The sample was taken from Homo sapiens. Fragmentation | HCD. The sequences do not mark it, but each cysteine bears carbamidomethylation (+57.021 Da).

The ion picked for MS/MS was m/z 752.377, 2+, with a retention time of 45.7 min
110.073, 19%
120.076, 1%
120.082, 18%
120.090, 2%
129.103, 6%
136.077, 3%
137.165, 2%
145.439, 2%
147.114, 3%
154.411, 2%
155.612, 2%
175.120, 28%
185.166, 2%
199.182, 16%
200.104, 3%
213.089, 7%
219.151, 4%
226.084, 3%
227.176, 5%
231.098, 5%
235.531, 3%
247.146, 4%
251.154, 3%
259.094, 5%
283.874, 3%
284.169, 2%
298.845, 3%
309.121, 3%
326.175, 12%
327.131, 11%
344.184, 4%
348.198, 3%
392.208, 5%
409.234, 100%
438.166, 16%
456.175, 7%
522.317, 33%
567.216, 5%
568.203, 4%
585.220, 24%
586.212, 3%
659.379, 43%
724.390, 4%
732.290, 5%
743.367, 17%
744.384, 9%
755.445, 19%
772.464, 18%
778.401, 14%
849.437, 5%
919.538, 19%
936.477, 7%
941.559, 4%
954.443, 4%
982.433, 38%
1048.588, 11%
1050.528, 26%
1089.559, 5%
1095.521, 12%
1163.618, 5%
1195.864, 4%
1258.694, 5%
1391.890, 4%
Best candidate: (-17.03)-QNTEEFLHLPHR 99%
Mods: cyclisation to pyroglutamate on the N-terminus
Calculated monoisotopic mass: 1502.7266 Da
Intensity explained: 66%
Cleavages seen: 9 of 11
Organism: Homo sapiens
Measured neutral mass: 1502.739 Da
Assignments:
409.234 y3
659.379 y5
982.433 b8
522.317 y4
175.120 y1
585.220 b5
919.538 y7
110.073 imm(H)
120.082 imm(F)
772.464 y6
743.367 precursor-H2O++
438.166 b4-H2O
1095.521 b9
327.131 b3
456.175 b4
213.089 int(TE-H2O)
732.290 b6
392.208 y3-NH3
231.098 int(TE)
259.094 int(EE)
954.443 a8
309.121 b3-H2O
251.154 int(LH)
226.084 b2